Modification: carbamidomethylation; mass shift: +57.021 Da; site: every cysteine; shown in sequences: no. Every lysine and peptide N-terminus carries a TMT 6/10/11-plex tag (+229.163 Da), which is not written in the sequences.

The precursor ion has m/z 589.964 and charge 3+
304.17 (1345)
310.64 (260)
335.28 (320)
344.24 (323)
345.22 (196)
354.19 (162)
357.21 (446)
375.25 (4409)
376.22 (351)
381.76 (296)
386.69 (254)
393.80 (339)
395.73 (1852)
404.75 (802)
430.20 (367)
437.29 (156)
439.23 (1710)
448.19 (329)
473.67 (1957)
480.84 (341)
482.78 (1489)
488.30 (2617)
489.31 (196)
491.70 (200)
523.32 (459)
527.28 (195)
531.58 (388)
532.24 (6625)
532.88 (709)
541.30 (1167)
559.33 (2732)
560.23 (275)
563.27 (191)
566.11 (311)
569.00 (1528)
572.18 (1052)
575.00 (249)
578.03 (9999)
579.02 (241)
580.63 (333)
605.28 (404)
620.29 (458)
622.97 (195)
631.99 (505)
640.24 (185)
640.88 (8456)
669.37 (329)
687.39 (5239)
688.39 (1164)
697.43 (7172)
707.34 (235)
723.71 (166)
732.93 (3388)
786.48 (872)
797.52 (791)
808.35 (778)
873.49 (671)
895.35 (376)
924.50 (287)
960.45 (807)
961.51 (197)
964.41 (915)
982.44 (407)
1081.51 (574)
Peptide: DQM[Oxidation]STSSVQALAER
Assignment confidence: 99%
Formula: C68[13C]4H123N20[15N]O28S
Matched intensity: 70%
Protein match: Syntaxin-6 (STX6, O43752)
Species: Homo sapiens
Observed mass: 1766.870 Da
Order not fixed by the main ion series: D1-M3
Peak assignments:
mz,ion
304.17,y2
344.24,y6++
357.21,y3-H2O
375.25,y3
376.22,y3 M+1
393.80,y7++
404.75,b5++
480.84,y9++
482.78,b7-H2O++
488.30,y4
489.31,y4 M+1
532.24,b8-H2O++
541.30,b8++ or y5-H2O
559.33,y5
560.23,y5 M+1
575.00,y11++
605.28,b9++
620.29,b3
640.88,b10++
669.37,y6-H2O
687.39,y6
688.39,y6 M+1
697.43,b11++
707.34,b4
732.93,b12++
786.48,y7
797.52,b13++
808.35,b5
873.49,y8
895.35,b6
960.45,y9
961.51,y9 M+1
964.41,b7-H2O
982.44,b7
1081.51,b8

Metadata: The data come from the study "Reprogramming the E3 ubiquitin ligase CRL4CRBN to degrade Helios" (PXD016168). The biological material was derived from Homo sapiens. Enzyme used for proteolysis: trypsin. The peptide ions were fragmented by CID; the mass spectrometer was Orbitrap Fusion Lumos. Low-resolution MS/MS; allow 0.5 m/z on fragment masses.